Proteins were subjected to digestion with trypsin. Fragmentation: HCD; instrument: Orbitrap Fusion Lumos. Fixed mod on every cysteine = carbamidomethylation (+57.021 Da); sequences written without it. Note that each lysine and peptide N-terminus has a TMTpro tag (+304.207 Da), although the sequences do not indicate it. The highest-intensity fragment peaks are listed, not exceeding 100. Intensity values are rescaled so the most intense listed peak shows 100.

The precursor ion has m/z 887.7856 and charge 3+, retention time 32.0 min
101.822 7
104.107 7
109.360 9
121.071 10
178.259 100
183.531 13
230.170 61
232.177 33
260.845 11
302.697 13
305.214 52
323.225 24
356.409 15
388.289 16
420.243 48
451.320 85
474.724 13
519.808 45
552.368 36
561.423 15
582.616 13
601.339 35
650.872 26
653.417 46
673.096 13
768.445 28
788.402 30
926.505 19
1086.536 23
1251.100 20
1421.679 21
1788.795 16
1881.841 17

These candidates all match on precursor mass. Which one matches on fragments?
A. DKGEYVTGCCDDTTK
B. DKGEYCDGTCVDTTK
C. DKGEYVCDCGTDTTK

Choose C, DKGEYVCDCGTDTTK. Tally of matched b and y ions: 8 for A, 7 for B and 11 for C.

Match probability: 0.99
Peaks accounted for:
- 451.320: y1+
- 552.368: y2+
- 653.417: y3+
- 768.445: y4+
- 926.505: y6+
- 1086.536: y7+
- 420.243: b1+
- 519.808: b4++
- 601.339: b5++
- 650.872: b6++
- 788.402: b8++
- 305.214: whole tag